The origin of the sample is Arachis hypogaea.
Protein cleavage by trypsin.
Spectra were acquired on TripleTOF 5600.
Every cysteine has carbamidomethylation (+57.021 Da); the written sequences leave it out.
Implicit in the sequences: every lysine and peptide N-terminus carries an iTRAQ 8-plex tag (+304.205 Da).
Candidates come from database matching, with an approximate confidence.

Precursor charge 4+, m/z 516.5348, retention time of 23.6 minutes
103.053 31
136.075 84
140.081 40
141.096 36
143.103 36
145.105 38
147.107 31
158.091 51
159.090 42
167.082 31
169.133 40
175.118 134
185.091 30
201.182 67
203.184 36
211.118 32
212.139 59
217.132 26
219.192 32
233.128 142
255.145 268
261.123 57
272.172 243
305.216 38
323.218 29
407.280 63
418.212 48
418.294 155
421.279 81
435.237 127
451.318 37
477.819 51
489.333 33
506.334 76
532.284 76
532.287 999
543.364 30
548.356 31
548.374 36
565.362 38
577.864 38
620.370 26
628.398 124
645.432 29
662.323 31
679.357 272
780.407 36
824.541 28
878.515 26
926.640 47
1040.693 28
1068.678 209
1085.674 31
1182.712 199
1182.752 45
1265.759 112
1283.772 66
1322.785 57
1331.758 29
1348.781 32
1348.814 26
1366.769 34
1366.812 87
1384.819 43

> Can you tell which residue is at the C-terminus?
Arginine, symbol R.

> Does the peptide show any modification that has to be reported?
None to report.

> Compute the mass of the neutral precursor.
(m/z − 1.00728) × 4 = 2062.110 Da.

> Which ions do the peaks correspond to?
175.118  y1 +R
272.172  y2 +P
435.237  y3 +Y
532.287  y4 +P
679.357  y5 +F
780.407  y6 +T
418.294  b1 +L
489.333  b2 +A
645.432  b3 +R
323.218  b3 2+
421.279  b5 2+ +PV
477.819  b6 2+ +L
506.334  b7 2+ +G
1068.678  b8 +G
1182.712  b9 +N
1283.772  b10 +T
1384.819  b11 +T
158.091  y1-NH3
255.145  y2-NH3
418.212  y3-NH3
662.323  y5-NH3
628.398  b3-NH3
824.541  b5-NH3
1265.759  b10-H2O
1366.812  b11-H2O
1040.693  a8
233.128  int(PY-CO)
261.123  int(PY)
136.075  imm(Y)

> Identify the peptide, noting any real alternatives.
1. LARPVLGGNTTFPYPR [secure, 99%]

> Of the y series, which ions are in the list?
y1, y2, y3, y4, y5 and y6.